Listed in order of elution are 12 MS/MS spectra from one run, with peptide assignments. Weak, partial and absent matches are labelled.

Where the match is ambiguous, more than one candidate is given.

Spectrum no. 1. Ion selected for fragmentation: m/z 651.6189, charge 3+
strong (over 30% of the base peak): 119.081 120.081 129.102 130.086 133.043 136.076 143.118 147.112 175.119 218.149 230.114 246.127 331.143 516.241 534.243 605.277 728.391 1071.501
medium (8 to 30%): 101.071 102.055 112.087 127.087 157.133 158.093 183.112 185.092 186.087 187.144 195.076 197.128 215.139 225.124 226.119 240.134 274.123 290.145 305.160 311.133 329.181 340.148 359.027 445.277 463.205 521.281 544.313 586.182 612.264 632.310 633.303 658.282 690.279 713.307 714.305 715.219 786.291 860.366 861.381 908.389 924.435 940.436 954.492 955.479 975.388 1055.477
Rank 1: GLC(cam)LQPDKDGM(ox)DAAGC(cam)AR as its M+2 isotope (70%); alternatively GLC(cam)LQ(deam)PDKDGM(ox)DAAGC(cam)AR as its M+1 isotope (10%)
Matched peaks, assuming the first: [(175.119, "y1"), (463.205, "y4"), (534.243, "y5"), (605.277, "y6"), (690.279, "y13 2+"), (331.143, "b3"), (158.093, "y1-NH3"), (860.366, "y9-CH4SO"), (975.388, "y10-CH4SO"), (658.282, "y13-CH4SO 2+"), (143.118, "a2"), (101.071, "Imm-Q"), (112.087, "Imm-R-NH3"), (133.043, "Imm-C(cam)")]

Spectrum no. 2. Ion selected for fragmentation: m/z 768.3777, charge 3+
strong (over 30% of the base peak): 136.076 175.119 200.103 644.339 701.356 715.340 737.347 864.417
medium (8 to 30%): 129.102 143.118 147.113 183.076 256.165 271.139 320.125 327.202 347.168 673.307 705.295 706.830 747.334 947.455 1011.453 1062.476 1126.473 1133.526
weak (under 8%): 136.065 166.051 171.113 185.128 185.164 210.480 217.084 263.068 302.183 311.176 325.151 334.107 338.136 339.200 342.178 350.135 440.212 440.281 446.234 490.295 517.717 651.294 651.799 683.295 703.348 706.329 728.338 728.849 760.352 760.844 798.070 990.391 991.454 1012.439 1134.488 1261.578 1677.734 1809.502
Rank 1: AQAALAVASEEGNVEEQDKQSK as its M+1 isotope (90%)
Modified residues: none
Protein: Flap endonuclease 1 (FEN1, B7G7Y7)
Residues whose order the peaks leave open: A1-Q2, L5-V7, A8-S9, G12-V14, E15-D18, K19-S21
Matched peaks: [(147.113, "y1"), (490.295, "y4"), (991.454, "y8"), (1261.578, "y11"), (760.352, "y13 2+"), (1677.734, "y15"), (200.103, "b2"), (271.139, "b3"), (342.178, "b4"), (129.102, "y1-H2O"), (183.076, "b2-NH3"), (325.151, "b4-NH3")]

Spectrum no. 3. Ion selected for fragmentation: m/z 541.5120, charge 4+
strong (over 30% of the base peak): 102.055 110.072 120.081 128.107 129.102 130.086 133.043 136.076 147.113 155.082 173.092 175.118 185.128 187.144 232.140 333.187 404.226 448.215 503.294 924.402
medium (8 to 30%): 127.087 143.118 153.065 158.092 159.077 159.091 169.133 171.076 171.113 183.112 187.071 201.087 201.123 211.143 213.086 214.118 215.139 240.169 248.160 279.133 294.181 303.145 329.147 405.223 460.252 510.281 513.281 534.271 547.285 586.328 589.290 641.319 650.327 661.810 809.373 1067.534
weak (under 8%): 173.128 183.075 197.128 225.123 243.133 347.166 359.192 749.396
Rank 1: TKEHVETLEVDAC(cam)M(ox)VATGR as its M+1 isotope (98%)
Modified residues: carbamidomethylation on C13 and oxidation on M14
Protein: Lipoamide dehydrogenase (pDLDH1, B7G9G3)
Residues whose order the peaks leave open: T1-E3, H4-E9, V10-D11, A12-C13
Matched peaks: [(175.118, "y1"), (232.140, "y2"), (333.187, "y3"), (404.226, "y4"), (503.294, "y5"), (650.327, "y6"), (359.192, "b3"), (1067.534, "b9"), (534.271, "b9 2+"), (641.319, "b11 2+"), (158.092, "y1-NH3"), (586.328, "y6-CH4SO"), (102.055, "Imm-E"), (110.072, "Imm-H"), (133.043, "Imm-C(cam)")]

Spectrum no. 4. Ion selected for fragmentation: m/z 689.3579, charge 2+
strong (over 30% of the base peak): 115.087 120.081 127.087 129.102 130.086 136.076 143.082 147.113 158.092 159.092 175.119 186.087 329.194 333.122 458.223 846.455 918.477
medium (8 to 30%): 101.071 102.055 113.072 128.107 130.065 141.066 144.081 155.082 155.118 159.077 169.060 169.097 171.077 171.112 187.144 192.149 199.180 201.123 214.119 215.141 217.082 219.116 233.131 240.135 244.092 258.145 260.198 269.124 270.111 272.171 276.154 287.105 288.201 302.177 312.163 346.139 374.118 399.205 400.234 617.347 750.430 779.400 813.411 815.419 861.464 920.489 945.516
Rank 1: NAM(ox)VVTQDLIEK as its M+1 isotope (99%)
Modified residues: oxidation on M3
Protein: phosphoribosylformylglycinamidine synthase (PHATRDRAFT_17772, B7FQE5)
Residues whose order the peaks leave open: N1-A2, T6-Q7, D8-I10
Matched peaks: [(147.113, "y1"), (276.154, "y2"), (617.347, "y5"), (846.455, "y7"), (945.516, "y8"), (186.087, "b2"), (333.122, "b3"), (129.102, "y1-H2O"), (130.086, "y1-NH3"), (258.145, "y2-H2O"), (169.060, "b2-NH3"), (269.124, "b3-CH4SO"), (158.092, "a2"), (458.223, "internal TQDL"), (101.071, "Imm-Q"), (102.055, "Imm-E")]

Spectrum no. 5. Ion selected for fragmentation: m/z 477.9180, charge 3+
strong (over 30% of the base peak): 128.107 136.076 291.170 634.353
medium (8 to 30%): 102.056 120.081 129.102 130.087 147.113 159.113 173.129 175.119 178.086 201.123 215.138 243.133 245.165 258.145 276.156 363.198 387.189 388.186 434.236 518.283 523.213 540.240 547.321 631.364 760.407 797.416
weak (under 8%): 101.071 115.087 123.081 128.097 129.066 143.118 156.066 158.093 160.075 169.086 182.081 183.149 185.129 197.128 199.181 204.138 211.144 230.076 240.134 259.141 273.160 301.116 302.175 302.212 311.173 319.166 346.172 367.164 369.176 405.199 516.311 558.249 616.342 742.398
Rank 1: EKDNAIELLEEK as its M+1 isotope (99%)
Modified residues: none
Protein: Uncharacterized protein (PTTT1_LOCUS32557, A0A8J9SCN6)
Residues whose order the peaks leave open: E1-K2, D3-A5
Matched peaks: [(147.113, "y1"), (276.156, "y2"), (405.199, "y3"), (518.283, "y4"), (631.364, "y5"), (760.407, "y6"), (258.145, "b2"), (558.249, "b5"), (129.102, "y1-H2O"), (130.087, "y1-NH3"), (387.189, "y3-H2O"), (742.398, "y6-H2O"), (240.134, "b2-H2O"), (178.086, "b3-H2O 2+"), (540.240, "b5-H2O"), (102.056, "a1"), (301.116, "internal DNA")]

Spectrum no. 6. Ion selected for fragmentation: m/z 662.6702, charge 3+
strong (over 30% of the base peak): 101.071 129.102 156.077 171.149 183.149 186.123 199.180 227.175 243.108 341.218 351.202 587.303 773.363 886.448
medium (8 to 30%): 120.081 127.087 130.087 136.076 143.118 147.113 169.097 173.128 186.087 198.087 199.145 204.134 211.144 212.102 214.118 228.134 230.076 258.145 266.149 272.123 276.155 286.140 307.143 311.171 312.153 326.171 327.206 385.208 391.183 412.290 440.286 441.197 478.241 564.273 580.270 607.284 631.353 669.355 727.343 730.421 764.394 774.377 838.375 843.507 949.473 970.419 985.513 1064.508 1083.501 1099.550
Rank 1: unassigned

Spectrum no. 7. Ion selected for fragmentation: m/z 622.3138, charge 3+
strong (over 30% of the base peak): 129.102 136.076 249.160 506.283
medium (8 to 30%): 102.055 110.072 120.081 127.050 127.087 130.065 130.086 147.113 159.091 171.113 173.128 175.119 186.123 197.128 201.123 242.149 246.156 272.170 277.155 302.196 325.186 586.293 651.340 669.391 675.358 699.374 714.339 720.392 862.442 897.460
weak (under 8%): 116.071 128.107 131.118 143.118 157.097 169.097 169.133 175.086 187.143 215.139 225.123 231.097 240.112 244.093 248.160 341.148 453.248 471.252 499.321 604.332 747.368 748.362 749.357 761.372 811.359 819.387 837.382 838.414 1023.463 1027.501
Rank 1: KGSPTPTLDEYAENITK as its M+1 isotope (99%)
Modified residues: none
Protein: ATP-dependent clp protease ATP-binding subunit (clpC, A0A6B9XNB8)
Residues whose order the peaks leave open: K1-G2, S3-T5, P6-D9, E13-I15
Matched peaks: [(147.113, "y1"), (248.160, "y2"), (604.332, "y5"), (675.358, "y6"), (838.414, "y7"), (186.123, "b2"), (471.252, "b5"), (897.460, "b9"), (129.102, "y1-H2O"), (130.086, "y1-NH3"), (116.071, "y2-NH3 2+"), (169.097, "b2-NH3"), (453.248, "b5-H2O"), (651.340, "b7-H2O"), (586.293, "b11-H2O 2+"), (102.055, "Imm-E"), (136.076, "Imm-Y")]

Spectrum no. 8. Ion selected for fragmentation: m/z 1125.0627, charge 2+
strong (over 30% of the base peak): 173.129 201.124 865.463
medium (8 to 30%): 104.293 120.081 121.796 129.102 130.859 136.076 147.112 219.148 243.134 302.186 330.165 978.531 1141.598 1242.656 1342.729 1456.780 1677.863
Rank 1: SLELEGYDVTYLPVQHATGR as its M+1 isotope (90%)
Modified residues: none
Protein: cysteine desulfurase (PTTT1_LOCUS46423, A0A8J9X822)
Residues whose order the peaks leave open: S1-L2, L4-Y7, D8-V9, P13-R20
Matched peaks: [(865.463, "y8"), (978.531, "y9"), (1141.598, "y10"), (1242.656, "y11"), (1456.780, "y13"), (201.124, "b2"), (330.165, "b3"), (173.129, "a2"), (243.134, "internal LE"), (136.076, "Imm-Y")]

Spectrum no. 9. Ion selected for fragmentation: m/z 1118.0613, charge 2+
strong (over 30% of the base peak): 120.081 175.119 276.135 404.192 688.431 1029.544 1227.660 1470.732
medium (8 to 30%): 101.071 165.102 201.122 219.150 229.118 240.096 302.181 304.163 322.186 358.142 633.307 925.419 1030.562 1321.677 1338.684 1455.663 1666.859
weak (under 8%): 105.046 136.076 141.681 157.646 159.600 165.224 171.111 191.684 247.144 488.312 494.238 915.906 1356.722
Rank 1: FQQVM(ox)IDQPTPEDTVSILR as its M+2 isotope (90%)
Modified residues: oxidation on M5
Protein: Clp R domain-containing protein (PTTT1_LOCUS43589, A0A8J9SDY3)
Residues whose order the peaks leave open: F1-Q2, V4-I6, D7-Q8, P9-T10, P11-D13, T14-V15, S16-L18
Matched peaks: [(175.119, "y1"), (488.312, "y4"), (688.431, "y6"), (1029.544, "y9"), (1227.660, "y11"), (1470.732, "y13"), (276.135, "b2"), (404.192, "b3"), (1338.684, "y12-NH3"), (1666.859, "y15-CH4SO"), (201.122, "internal TV"), (229.118, "internal ID"), (101.071, "Imm-Q"), (120.081, "Imm-F")]

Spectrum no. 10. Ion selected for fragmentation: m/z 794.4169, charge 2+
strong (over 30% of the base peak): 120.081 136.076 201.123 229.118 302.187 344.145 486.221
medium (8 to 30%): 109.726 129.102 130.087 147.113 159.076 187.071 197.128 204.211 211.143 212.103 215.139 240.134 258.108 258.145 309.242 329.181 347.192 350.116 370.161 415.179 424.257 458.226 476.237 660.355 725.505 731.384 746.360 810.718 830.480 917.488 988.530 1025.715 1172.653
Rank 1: DLDAALASVAALEAEK as its M+1 isotope (99%)
Modified residues: none
Protein: SAP domain-containing protein (PHATRDRAFT_43037, B7FQE7)
Residues whose order the peaks leave open: D1-L2, S8-V9, A11-L12, A14-E15
Matched peaks: [(147.113, "y1"), (347.192, "y3"), (476.237, "y4"), (660.355, "y6"), (731.384, "y7"), (917.488, "y9"), (988.530, "y10"), (1172.653, "y12"), (229.118, "b2"), (344.145, "b3"), (415.179, "b4"), (486.221, "b5"), (129.102, "y1-H2O"), (130.087, "y1-NH3"), (258.145, "y2-H2O"), (329.181, "y3-H2O"), (458.226, "y4-H2O"), (201.123, "a2"), (159.076, "internal AS"), (187.071, "internal DA"), (258.108, "internal DAA")]

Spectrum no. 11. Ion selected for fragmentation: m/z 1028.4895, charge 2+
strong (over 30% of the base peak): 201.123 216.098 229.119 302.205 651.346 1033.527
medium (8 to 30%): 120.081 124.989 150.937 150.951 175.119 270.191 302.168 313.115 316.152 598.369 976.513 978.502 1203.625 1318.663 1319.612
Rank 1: DLSQYEDGIGPLDFESLR as its M+2 isotope (90%)
Modified residues: none
Protein: Uncharacterized protein (PHATRDRAFT_45332, B7FXB4)
Residues whose order the peaks leave open: D1-L2, Q4-E6, G8-I9, P11-D13, F14-L17
Matched peaks: [(175.119, "y1"), (651.346, "y5"), (976.513, "y8"), (1033.527, "y9"), (1203.625, "y11"), (1318.663, "y12"), (229.119, "b2"), (316.152, "b3"), (270.191, "y2-H2O"), (201.123, "a2"), (216.098, "internal SQ"), (120.081, "Imm-F")]

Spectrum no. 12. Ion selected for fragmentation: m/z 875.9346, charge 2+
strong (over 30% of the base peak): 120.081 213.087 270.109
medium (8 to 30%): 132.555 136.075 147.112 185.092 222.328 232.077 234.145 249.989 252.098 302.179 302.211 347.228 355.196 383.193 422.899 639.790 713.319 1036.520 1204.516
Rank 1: DPGIC(cam)AVANFEDILSK as its M+2 isotope (90%)
Modified residues: carbamidomethylation on C5
Protein: Uncharacterized protein (PTTT1_LOCUS26110, A0A8J9T723)
Residues whose order the peaks leave open: D1-P2, C5-V7, A8-I13
Matched peaks: [(147.112, "y1"), (234.145, "y2"), (347.228, "y3"), (1036.520, "y9"), (213.087, "b2"), (270.109, "b3"), (383.193, "b4"), (713.319, "b7"), (252.098, "b3-H2O"), (185.092, "a2"), (355.196, "a4"), (232.077, "internal C(cam)A"), (120.081, "Imm-F")]

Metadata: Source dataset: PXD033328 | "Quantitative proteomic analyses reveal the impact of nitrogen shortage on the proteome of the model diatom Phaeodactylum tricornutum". Sample species: Phaeodactylum tricornutum. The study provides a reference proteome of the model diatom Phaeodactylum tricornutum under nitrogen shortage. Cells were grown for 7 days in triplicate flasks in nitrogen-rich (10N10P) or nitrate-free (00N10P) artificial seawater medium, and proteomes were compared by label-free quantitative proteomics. Experimental condition: strain: Pt1 CCMP2561; material: cells; time: 7 days. Digested with trypsin. Acquisition: HCD on Q Exactive HF.